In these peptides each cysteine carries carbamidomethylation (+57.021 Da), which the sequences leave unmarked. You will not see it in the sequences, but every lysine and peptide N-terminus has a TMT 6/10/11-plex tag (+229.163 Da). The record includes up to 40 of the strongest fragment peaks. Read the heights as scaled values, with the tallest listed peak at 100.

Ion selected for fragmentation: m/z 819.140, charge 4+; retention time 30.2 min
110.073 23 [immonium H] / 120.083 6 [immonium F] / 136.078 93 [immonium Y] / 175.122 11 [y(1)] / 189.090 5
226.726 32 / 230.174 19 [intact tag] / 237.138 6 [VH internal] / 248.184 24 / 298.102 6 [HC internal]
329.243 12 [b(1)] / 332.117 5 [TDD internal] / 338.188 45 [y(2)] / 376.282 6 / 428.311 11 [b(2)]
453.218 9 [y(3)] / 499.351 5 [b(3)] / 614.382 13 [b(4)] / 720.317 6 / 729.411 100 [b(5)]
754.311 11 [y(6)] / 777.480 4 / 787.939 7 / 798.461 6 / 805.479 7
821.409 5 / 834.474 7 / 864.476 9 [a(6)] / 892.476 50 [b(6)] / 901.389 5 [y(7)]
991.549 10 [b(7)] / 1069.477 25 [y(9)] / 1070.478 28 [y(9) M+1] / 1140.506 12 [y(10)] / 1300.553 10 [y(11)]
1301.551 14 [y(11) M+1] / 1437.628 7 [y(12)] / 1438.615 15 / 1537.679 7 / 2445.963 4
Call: VVADDYVTDDSGTGIVHCAPAFGEDDYR
Posterior probability: 99%
Modified residues: only the fixed ones
Intensity explained: 80%
Precursor neutral mass: 3272.531 Da
Residues whose order the peaks leave open: T8-V16, P20-A21, G23-D25

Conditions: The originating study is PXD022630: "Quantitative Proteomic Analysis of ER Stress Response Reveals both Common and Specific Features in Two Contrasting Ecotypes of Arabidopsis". Species: Arabidopsis thaliana. The study compares the proteome response to endoplasmic reticulum stress, induced by tunicamycin, in seedlings of two Arabidopsis ecotypes (Col and Ler) differing in stress sensitivity, with a bzip28 bzip60 double mutant in the Col background as a further control. Untreated and treated seedlings were analysed in three biological replicates using TMT isobaric labelling, so each run holds a mix of conditions. Sample details: material: whole seedlings. Digestion enzyme: trypsin. Spectra from Q Exactive, fragmentation method HCD.